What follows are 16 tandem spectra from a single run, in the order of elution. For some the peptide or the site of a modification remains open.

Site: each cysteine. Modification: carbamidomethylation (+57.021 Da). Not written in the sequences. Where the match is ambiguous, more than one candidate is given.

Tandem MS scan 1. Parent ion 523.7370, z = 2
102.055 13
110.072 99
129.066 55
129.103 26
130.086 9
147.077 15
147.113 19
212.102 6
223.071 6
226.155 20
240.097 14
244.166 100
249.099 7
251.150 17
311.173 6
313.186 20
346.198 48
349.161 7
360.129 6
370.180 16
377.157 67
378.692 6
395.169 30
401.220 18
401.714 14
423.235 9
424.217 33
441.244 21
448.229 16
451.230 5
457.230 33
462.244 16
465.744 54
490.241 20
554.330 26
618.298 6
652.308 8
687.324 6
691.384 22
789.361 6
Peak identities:
147.113	y1
244.166	y2
652.308	y5
789.361	y6
395.169	b3
129.103	y1-18
130.086	y1-17
226.155	y2-18
313.186	y3-98
441.244	y4-98
554.330	y5-98
691.384	y6-98
346.198	y6-98^2+
240.097	b2-18
377.157	b3-18
490.241	b4-18
618.298	b5-18
102.055	a1
251.150	internal HL
110.072	immonium H
Match: EQHLQS[Phospho]PK (99%)
Modified residues: phosphorylation on S6; Precursor mass error: +0.1 ppm

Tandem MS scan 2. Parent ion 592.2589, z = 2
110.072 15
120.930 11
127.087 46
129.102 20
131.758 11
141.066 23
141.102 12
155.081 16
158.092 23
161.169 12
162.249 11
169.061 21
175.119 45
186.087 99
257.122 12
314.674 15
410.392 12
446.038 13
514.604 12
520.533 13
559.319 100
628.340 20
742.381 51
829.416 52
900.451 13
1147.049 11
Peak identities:
175.119	y1
559.319	y5
186.087	b2
257.122	b3
628.340	y6-98
314.674	y6-98^2+
742.381	y7-98
829.416	y8-98
900.451	y9-98
169.061	b2-17
158.092	a2
Match: ANASNS[Phospho]PSSLR (99%)
Modified residues: phosphorylation on S6; Precursor mass error: +0.2 ppm

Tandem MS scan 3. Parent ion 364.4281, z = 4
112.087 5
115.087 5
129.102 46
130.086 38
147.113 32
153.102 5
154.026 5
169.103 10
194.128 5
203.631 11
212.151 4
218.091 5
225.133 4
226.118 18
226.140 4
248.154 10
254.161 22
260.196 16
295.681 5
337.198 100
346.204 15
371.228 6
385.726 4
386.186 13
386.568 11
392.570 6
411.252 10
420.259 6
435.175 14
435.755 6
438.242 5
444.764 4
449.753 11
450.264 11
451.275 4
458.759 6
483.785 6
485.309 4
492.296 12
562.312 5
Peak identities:
147.113	y1
260.196	y2
485.309	y4
435.175	b3
218.091	b3^2+
129.102	y1-18
130.086	y1-17
371.228	y3-17
411.252	y7-98^2+
337.198	b3-98
169.103	b3-98^2+
438.242	b4-98
346.204	b6-98^2+
386.186	b6-18^2+
154.026	a1
226.118	internal PQ
254.161	internal PR
112.087	immonium R-17
Match: T[Phospho]PRTPRT[Phospho]PQLK (75%); T[Phospho]PRT[Phospho]PRTPQLK (15%)

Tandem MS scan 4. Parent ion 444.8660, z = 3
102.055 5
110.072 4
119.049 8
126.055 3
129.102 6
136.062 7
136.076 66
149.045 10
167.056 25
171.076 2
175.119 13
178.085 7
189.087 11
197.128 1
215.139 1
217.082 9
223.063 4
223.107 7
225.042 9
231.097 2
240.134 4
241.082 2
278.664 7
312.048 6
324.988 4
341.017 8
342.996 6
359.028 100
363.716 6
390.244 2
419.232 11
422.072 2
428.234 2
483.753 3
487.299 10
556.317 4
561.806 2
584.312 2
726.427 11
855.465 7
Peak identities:
175.119	y1
390.244	y3
487.299	y4
556.317	y5-98
278.664	y5-98^2+
726.427	y7-98
363.716	y7-98^2+
855.465	y8-98
428.234	y8-98^2+
223.107	a2
102.055	immonium E
136.076	immonium Y
Match: YSEEGLS[Phospho]PSKR (99%)
Modified residues: phosphorylation on S7; Precursor mass error: +0.2 ppm

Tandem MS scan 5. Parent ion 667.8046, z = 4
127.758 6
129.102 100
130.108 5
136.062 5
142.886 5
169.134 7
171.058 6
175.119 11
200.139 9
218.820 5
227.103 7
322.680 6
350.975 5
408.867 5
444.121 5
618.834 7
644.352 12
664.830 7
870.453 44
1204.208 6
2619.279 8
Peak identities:
175.119	y1
644.352	y6
322.680	y6^2+
870.453	y8
664.830	y13^2+
200.139	b2
Match: KAPS[Phospho]ASDSDSKADSDGAKPEPVAMAR (15%); KAPSASDSDS[Phospho]KADSDGAKPEPVAMAR (15%); KAPSASDS[Phospho]DSKADSDGAKPEPVAMAR (15%); KAPSAS[Phospho]DSDSKADSDGAKPEPVAMAR (15%)

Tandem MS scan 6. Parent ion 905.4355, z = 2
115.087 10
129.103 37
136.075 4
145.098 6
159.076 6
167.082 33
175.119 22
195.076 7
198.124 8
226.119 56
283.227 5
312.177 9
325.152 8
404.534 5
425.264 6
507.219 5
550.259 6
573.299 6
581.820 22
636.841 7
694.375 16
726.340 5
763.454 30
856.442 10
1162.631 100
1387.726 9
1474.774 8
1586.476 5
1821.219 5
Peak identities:
175.119	y1
312.177	y2
425.264	y3
763.454	y6
1162.631	y10
581.820	y10^2+
694.375	y12^2+
159.076	b2
636.841	y11-18^2+
325.152	b4-98
550.259	b6-98
856.442	p-98^2+
198.124	internal PQ-28
226.119	internal PQ
Match: ASPS[Phospho]PQPSSQPLQIHR (65%); AS[Phospho]PSPQPSSQPLQIHR (25%)

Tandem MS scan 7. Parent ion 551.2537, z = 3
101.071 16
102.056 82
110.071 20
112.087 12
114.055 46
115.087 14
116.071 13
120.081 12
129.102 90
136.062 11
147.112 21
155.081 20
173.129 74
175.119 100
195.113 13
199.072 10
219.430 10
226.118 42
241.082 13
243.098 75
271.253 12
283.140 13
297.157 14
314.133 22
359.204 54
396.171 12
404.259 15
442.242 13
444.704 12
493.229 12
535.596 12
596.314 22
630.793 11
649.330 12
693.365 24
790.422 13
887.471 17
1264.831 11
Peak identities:
175.119	y1
359.204	y3
444.704	y8^2+
493.229	y9^2+
114.055	b1
243.098	b2
314.133	b3
442.242	y4-98
596.314	y6-98
693.365	y7-98
790.422	y8-98
887.471	y9-98
155.081	internal GP
195.113	internal PP
226.118	internal PQ
283.140	internal GPQ
297.157	internal PQA
101.071	immonium Q
102.056	immonium E
112.087	immonium R-17
Match: [Acetyl]-AEAGPQAPPPPGT[Phospho]PSR (99%)
Modified residues: acetylation on the N-terminus and phosphorylation on T13; Precursor mass error: -0.6 ppm

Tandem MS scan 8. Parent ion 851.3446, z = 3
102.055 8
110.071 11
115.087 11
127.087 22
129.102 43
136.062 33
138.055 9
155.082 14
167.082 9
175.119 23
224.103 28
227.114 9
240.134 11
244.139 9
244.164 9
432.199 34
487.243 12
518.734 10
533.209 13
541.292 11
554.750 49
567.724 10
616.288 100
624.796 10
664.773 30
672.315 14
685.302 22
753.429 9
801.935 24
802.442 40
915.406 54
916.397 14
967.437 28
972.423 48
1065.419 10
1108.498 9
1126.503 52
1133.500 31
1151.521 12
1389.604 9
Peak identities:
175.119	y1
432.199	y3
616.288	y5
1065.419	y9
533.209	y9^2+
244.139	b2
487.243	b4
672.315	b6
915.406	b8
972.423	b9
1126.503	b11
685.302	y6-98
967.437	y9-98
567.724	y10-98^2+
664.773	y12-98^2+
227.114	b2-17
1108.498	b11-18
554.750	b11-18^2+
1389.604	b14-98
127.087	internal GP-28
155.082	internal GP
Match: SRGWGQQDGPGPPS[Phospho]PGQS[Phospho]PSPCR (98%)
Modified residues: phosphorylation on S14 and phosphorylation on S18; Precursor mass error: +0.7 ppm

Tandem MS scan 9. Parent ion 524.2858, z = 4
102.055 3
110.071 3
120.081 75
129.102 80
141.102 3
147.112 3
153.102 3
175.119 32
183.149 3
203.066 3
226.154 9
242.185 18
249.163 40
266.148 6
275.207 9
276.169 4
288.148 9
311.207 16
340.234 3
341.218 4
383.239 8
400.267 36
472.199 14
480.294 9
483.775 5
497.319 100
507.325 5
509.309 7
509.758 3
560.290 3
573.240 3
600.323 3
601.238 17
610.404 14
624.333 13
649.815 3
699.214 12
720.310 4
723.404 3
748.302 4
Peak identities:
175.119	y1
400.267	y3
497.319	y4
249.163	y4^2+
610.404	y5
723.404	b6
383.239	y3-17
480.294	y4-17
226.154	internal PK
110.071	immonium H
Match: GRPQQRS[Phospho]HISRTLPKPR (45%); GRPQQRSHIS[Phospho]RTLPKPR (30%); GRPQQRSHISRT[Phospho]LPKPR (15%)

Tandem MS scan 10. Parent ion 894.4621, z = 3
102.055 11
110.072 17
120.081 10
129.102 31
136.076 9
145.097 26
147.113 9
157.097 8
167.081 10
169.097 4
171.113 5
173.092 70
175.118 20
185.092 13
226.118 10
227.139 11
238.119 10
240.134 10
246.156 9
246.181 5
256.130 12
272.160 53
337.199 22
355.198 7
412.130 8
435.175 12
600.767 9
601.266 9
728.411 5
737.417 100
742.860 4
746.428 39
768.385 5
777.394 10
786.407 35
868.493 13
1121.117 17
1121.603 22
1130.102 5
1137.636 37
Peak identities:
175.118	y1
246.156	y2
868.493	y9
1137.636	y12
786.407	y15^2+
173.092	b2
272.160	b3
737.417	y15-98^2+
777.394	y15-18^2+
1121.117	y23-98^2+
145.097	a2
157.097	internal PS-28
167.081	internal PS-18
169.097	internal AP
171.113	internal AV
185.092	internal PS
238.119	internal APS-18
240.134	internal APA
256.130	internal APS
355.198	internal VAPS
435.175	internal PRT[Phospho]
Match: TAVAPSAVNLADPRT[Phospho]PTAPAVNLAGAR (85%)
Modified residues: phosphorylation on T15; Precursor mass error: -2.0 ppm

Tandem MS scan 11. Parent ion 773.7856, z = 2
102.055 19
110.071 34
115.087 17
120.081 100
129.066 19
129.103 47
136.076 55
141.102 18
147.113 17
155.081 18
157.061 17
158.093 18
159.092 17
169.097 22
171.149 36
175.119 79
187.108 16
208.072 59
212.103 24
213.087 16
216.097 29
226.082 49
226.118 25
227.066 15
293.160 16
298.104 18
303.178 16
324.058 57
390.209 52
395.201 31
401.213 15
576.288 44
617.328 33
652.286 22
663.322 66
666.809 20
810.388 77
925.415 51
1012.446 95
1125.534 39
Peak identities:
175.119	y1
303.178	y2
390.209	y3
576.288	y4
663.322	y5
810.388	y6
925.415	y7
1012.446	y8
1125.534	y9
158.093	y1-17
157.061	b2-98
324.058	b3-98
216.097	internal SQ
120.081	immonium F
159.092	immonium W
Match: SS[Phospho]S[Phospho]LSDFSWSQR (50%); S[Phospho]SS[Phospho]LSDFSWSQR (45%); S[Phospho]S[Phospho]SLSDFSWSQR (5%)

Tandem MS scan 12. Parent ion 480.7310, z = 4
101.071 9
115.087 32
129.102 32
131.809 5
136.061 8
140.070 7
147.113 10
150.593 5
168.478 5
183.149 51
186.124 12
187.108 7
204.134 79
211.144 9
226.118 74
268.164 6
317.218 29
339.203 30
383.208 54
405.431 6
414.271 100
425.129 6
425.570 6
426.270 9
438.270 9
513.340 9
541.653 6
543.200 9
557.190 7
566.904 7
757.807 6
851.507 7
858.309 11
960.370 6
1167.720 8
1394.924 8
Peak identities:
147.113	y1
204.134	y2
317.218	y3
414.271	y4
513.340	y5
426.270	y8^2+
129.102	y1-18
186.124	y2-18
187.108	y2-17
858.309	b8-98
268.164	internal PIG
339.203	internal IPQ
438.270	internal PQLV
101.071	immonium Q
Match: ATNES[Phospho]EDEIPQLVPIGK (50%); AT[Phospho]NESEDEIPQLVPIGK (40%)

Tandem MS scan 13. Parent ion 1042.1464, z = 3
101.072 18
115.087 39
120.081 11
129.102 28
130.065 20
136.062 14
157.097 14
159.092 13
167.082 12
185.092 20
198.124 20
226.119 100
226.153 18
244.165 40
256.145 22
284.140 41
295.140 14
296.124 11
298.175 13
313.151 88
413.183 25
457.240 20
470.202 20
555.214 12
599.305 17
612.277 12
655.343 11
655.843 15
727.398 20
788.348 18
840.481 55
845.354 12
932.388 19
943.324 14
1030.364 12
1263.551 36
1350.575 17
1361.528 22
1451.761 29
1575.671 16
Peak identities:
244.165	y2
555.214	y5
943.324	y9
1030.364	y10
1361.528	y13
226.153	b2
157.097	b3^2+
727.398	b7
840.481	b8
655.343	b12^2+
1451.761	b14
129.102	y1-18
457.240	y5-98
788.348	y8-98
845.354	y9-98
932.388	y10-98
1263.551	y13-98
1350.575	y14-98
1575.671	y16-98
298.175	b6-17^2+
167.082	internal PS-18
185.092	internal PS
198.124	internal PQ-28
226.119	internal PQ
256.145	internal PW-28
284.140	internal PW
295.140	internal PQS-18
313.151	internal PQS
413.183	internal PWE
470.202	internal PWEG
599.305	internal PSLVSD
612.277	internal PWEGAA
101.072	immonium Q
120.081	immonium F
159.092	immonium W
655.843	b12^2+ isotope
Match: KPSLVSDLPWEGAAPQSPSFSGSEDSGS[Phospho]PK (70%); KPSLVSDLPWEGAAPQSPSFSGSEDS[Phospho]GSPK (15%)

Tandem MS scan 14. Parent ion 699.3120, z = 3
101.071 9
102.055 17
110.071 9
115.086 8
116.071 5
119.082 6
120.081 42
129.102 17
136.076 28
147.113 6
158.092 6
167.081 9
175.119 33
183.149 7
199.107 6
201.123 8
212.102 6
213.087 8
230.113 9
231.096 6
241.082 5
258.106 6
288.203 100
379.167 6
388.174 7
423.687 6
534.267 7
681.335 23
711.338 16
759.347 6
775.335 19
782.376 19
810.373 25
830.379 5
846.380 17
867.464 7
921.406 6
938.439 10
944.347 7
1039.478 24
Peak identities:
175.119	y1
288.203	y2
534.267	y4
681.335	y5
810.373	y6
938.439	y7
1039.478	y8
944.347	b8
158.092	y1-17
921.406	y7-17
775.335	b7-98
388.174	b7-98^2+
846.380	b8-98
423.687	b8-98^2+
201.123	internal LS
212.102	internal TQ-18
230.113	internal TQ
258.106	internal QE
101.071	immonium Q
102.055	immonium E
120.081	immonium F
Match: RM[Oxidation]LSSS[Phospho]DAITQEFMDLR (35%); RM[Oxidation]LS[Phospho]SSDAITQEFMDLR (30%); RM[Oxidation]LSS[Phospho]SDAITQEFMDLR (30%)

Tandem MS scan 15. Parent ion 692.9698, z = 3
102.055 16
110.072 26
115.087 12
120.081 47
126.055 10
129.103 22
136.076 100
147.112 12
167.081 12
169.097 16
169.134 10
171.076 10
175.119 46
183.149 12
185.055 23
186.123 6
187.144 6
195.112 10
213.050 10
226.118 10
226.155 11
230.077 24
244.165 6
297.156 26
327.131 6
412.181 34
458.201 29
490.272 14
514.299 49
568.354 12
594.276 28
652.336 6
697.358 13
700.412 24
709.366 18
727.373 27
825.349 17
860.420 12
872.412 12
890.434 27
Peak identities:
175.119	y1
514.299	y4
825.349	y7
230.077	b2
327.131	b3
727.373	y7-98
890.434	y8-98
213.050	b2-17
169.097	internal PA
297.156	internal PAQ
412.181	internal PAQD
102.055	immonium E
120.081	immonium F
136.076	immonium Y
Match: DNPAQDFSTLYGSS[Phospho]PLER (75%); DNPAQDFSTLYGS[Phospho]SPLER (15%)

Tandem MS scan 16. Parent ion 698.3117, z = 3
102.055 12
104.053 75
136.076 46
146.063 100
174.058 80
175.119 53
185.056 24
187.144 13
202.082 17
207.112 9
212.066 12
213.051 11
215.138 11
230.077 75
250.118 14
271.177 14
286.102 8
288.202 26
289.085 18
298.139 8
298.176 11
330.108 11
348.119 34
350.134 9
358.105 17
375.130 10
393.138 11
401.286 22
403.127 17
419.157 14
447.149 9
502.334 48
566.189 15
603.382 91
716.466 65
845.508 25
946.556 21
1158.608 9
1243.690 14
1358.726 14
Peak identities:
175.119	y1
288.202	y2
401.286	y3
502.334	y4
603.382	y5
716.466	y6
845.508	y7
946.556	y8
174.058	b1
289.085	b2
403.127	b3
566.189	b4
271.177	y2-17
1243.690	y11-98
1358.726	y12-98
146.063	a1
375.130	a3
187.144	internal LT-28
202.082	internal DN-28
215.138	internal LT
230.077	internal DN
350.134	internal YAD
393.138	internal DNY
102.055	immonium E
104.053	immonium M
136.076	immonium Y
Match: [Acetyl]-MDNYADLS[Phospho]DTELTTLLR (98%)
Modified residues: acetylation on the N-terminus and phosphorylation on S8; Precursor mass error: +2.9 ppm

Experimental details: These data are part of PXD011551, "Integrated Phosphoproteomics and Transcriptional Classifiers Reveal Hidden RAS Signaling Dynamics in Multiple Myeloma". The origin of the sample is Homo sapiens. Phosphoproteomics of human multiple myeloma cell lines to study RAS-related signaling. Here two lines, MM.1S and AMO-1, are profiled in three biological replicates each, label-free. Conditions of this sample: health: multiple myeloma; strain: MM.1S; extract: phosphopeptide enrichment (Fe3+-IMAC). The digestion used trypsin. Instrument: Q Exactive Plus; fragmentation: HCD.